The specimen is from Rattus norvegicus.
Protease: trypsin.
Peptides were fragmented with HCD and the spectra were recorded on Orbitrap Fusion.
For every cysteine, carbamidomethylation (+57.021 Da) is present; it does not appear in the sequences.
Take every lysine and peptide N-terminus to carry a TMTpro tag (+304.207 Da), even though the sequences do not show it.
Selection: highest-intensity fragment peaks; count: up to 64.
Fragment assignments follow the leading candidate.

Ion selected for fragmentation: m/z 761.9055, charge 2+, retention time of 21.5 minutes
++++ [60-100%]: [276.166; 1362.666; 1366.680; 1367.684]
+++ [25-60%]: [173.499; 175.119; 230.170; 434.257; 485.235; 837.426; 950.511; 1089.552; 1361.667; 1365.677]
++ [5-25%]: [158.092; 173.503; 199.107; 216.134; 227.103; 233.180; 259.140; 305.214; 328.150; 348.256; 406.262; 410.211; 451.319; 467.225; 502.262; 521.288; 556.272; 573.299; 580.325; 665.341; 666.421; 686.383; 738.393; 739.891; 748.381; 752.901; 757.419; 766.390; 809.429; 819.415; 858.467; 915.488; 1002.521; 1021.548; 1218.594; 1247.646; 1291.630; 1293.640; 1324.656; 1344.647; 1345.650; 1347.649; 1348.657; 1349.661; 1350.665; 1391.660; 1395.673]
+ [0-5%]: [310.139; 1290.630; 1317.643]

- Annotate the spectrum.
  276.166 y2; 837.426 b6; 175.119 y1; 1089.552 y11; 485.235 y4-NH3; 950.511 b7; 434.257 b1; 502.262 y4; 1021.548 b8; 406.262 a1; 573.299 y5; 766.390 b5; 305.214 cleaved tag; 259.140 y2-NH3; 521.288 b2; 686.383 y6; 1002.521 y10; 556.272 y5-NH3; 915.488 y9; 328.150 internal-PET; 752.901 parent-H2O^2; 757.419 y7; 227.103 internal-PE; 199.107 internal-PE-CO; 858.467 y8; 1247.646 b10; 158.092 y1-NH3; 748.381 b5-H2O; 665.341 b4; 738.393 a5; 809.429 a6; 819.415 b6-H2O; 580.325 a3; 310.139 internal-PET-H2O

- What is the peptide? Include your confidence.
  1. ESSGTALAPETR - 0.99

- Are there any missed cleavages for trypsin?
  No missed cleavages.

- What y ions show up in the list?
  y1, y2, y4, y5, y6, y7, y8, y9, y10 and y11.

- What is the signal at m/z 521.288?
  The signal at m/z 521.288 corresponds to b2, namely the first 2 residues (ES), charge 1+.